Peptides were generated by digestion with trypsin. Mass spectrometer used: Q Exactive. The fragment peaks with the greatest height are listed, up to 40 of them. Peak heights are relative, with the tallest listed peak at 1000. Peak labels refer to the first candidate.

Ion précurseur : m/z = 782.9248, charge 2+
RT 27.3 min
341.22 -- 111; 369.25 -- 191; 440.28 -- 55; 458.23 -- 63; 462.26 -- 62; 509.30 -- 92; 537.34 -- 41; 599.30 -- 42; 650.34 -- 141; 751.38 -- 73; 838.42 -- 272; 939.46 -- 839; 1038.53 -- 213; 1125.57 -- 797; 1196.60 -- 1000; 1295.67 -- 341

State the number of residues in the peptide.
Number of residues: 16.

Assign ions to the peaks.
b4	369.25
b5	440.28
y4	462.26
b6-H2O	509.30
y6	650.34
y7	751.38
y8	838.42
y9	939.46
y10	1038.53
y11	1125.57
y12	1196.60
y13	1295.67

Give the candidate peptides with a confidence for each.
1) AVVVASVTSTSTVESK	99%

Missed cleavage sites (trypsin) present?
The peptide contains none.